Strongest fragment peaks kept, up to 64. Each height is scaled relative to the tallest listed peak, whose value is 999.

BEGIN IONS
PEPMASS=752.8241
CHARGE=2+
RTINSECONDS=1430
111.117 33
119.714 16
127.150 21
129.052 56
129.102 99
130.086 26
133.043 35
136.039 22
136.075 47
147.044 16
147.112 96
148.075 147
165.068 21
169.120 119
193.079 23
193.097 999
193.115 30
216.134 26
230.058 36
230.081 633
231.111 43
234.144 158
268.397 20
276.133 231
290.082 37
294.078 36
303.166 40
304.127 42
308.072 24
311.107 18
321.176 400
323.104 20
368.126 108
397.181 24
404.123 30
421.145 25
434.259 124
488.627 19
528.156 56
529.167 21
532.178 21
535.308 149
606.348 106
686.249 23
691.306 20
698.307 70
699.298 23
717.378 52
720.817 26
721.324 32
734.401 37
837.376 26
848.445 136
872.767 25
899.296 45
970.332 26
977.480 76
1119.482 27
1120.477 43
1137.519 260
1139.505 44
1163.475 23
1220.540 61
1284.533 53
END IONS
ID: (+57.02)-YM(+15.99)C(+57.02)ENQATISSK - 85%
Modified residues: carbamidomethylation on the N-terminus, oxidation on M2 and carbamidomethylation on C3
Molecular formula: C60H97N17O24S2
Calculated monoisotopic mass: 1503.6334 Da
Matched intensity: 62%
Bond coverage: 10 of 11
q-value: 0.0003
Neutral mass: 1503.634 Da
Stretches of unproven order: Y1-M2
Peaks accounted for: a1 193.10, y3 321.18, y10 1137.52, y2 234.14, y5 535.31, y8 848.45, y4 434.26, b2 368.13, y6 606.35, y1-18 129.10, y1 147.11, y9 977.48, b3 528.16, y7-17 717.38, Imm-Y 136.08, b6 899.30, b2-64 304.13, y3-18 303.17, internal-C(+57.02)E 290.08, y7 734.40, Imm-C(cam) 133.04, precursor-64^2+ isotope 721.32, internal-C(+57.02)EN 404.12, y1-17 130.09, precursor-64^2+ 720.82, b7 970.33, y2-18 216.13, internal-M(+15.99)C(+57.02) 308.07, internal-C(+57.02)ENQ 532.18

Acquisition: Sample conditions: material: lung. The digest was prepared with trypsin. The method of fragmentation was HCD.